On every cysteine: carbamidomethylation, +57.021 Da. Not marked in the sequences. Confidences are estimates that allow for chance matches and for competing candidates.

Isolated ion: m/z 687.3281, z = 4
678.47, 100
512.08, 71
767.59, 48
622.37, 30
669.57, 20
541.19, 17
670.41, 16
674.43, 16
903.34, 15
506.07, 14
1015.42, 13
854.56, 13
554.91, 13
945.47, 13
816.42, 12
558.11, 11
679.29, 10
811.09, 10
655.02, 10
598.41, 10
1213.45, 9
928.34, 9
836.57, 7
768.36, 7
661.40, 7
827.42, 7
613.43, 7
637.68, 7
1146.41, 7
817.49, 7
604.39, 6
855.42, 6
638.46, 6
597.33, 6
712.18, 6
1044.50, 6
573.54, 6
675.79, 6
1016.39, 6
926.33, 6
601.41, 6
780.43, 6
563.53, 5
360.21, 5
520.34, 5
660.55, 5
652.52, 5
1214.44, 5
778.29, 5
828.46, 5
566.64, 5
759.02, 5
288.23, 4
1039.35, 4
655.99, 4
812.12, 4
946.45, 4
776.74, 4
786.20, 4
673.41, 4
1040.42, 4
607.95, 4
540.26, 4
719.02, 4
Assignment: KMMEEYNISSPQTVPATGPHGMVNK (prob. 0.99)
Molecular formula: C117H188N32O38S3 | Calculated mass: 2745.2924 Da | Precursor error: -3.3 ppm | Measured neutral mass: 2745.283 Da
Matched peaks:
- 512.08: y15^3
- 767.59: y15^2
- 541.19: y16^3
- 506.07: y15-H2O^3 or y10^2
- 854.56: y17^2
- 554.91: y11^2 or b9-H2O^2
- 945.47: b17-H2O^2
- 811.09: y16^2 or b14-H2O^2
- 655.02: y13^2
- 1213.45: b10
- 604.39: y12^2
- 926.33: b7
- 360.21: y3
- 1214.44: b10 M+1
- 1039.35: b8
- 719.02: y14^2

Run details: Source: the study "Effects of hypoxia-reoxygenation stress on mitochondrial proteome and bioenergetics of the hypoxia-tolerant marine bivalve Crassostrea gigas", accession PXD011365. organism=Magallana gigas. The sample: material: gill mitochondria; extract: phosphoprotein-enriched mitochondrial proteins. Protease used: trypsin. MS2 resolution: low (0.5 m/z tolerance).